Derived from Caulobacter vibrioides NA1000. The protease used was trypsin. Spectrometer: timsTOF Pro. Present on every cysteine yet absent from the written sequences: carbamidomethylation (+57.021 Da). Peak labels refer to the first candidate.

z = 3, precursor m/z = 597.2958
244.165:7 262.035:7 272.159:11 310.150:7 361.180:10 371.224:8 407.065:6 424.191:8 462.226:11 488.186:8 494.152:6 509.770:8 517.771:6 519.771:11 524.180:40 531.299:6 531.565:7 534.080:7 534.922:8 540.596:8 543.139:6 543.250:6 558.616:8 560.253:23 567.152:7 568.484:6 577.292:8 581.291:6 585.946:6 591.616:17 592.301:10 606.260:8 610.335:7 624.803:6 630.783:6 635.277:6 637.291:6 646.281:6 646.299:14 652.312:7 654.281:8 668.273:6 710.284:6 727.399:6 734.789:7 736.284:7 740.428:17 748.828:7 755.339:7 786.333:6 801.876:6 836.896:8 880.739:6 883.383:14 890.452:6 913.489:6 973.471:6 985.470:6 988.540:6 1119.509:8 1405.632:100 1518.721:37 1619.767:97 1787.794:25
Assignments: 244.165 = a3, 272.159 = b3, 310.150 = int. TAH, 361.180 = y3, 424.191 = int. NTAH, 462.226 = y4, 509.770 = b10-H2O^2, 540.596 = y14^3, 560.253 = y9^2, 591.616 = parent-NH3^3, 637.291 = y11-H2O^2, 646.299 = y11^2, 801.876 = y14-NH3^2, 883.383 = y7, 1119.509 = y9, 1405.632 = y12, 1518.721 = y13, 1619.767 = y14
Interpretation: GITINTAHVEYETAN[Deamidated]R - 95%
PTMs: deamidation on N15
Chemical formula: C76H120N22O28
Precursor mass error: +0.7 ppm
Bond coverage: 8 of 15
Precursor neutral mass: 1788.866 Da
Order taken from the database: G1-I2, T6-A7, H8-V9, E10-E12, A14-R16